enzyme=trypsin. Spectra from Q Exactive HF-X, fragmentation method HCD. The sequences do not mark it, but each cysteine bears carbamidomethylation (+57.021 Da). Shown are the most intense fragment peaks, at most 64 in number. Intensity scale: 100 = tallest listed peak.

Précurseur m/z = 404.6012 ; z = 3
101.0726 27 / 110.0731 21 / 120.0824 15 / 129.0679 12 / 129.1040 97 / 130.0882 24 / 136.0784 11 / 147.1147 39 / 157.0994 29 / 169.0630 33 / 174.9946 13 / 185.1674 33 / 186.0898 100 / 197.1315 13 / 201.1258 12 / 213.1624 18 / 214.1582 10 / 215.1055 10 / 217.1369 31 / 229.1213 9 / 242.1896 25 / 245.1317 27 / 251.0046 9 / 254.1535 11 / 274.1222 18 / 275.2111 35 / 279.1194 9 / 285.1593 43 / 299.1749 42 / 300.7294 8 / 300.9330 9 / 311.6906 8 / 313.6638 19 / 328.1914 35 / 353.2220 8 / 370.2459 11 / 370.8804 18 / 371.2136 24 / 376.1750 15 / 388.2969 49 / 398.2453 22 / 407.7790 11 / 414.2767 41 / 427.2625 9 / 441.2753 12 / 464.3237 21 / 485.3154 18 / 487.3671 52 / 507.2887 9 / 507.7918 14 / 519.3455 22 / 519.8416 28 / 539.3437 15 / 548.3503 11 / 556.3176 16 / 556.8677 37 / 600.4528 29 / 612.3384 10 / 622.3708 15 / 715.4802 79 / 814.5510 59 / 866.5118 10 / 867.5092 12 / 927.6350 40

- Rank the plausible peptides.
  #1 VGQLVDIVLKK, probability 99%

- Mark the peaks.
  101.0726 → immonium Q
129.1040 → a2
130.0882 → y1-NH3
147.1147 → y1
157.0994 → b2
185.1674 → LV-CO internal
186.0898 → GQ internal
201.1258 → DI-CO internal
213.1624 → LV internal
215.1055 → VD internal
229.1213 → DI internal
242.1896 → LK internal
275.2111 → y2
285.1593 → b3
299.1749 → GQL internal
300.7294 → y5++
328.1914 → LVD internal
388.2969 → y3
398.2453 → b4
407.7790 → y7++
427.2625 → VDIV internal
441.2753 → LVDI internal
464.3237 → y8++
487.3671 → y4
519.3455 → y9-H2O++
519.8416 → y9-NH3++
548.3503 → y10-NH3++
556.8677 → y10++
600.4528 → y5
612.3384 → b6
715.4802 → y6
814.5510 → y7
927.6350 → y8

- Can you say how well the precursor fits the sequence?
  The theoretical m/z is 404.5956, which gives an error of +13.9 ppm.

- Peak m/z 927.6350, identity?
  m/z 927.6350 corresponds to y8, i.e. the last 8 residues (LVDIVLKK), charge 1+.

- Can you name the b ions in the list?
  b2, b3, b4 and b6.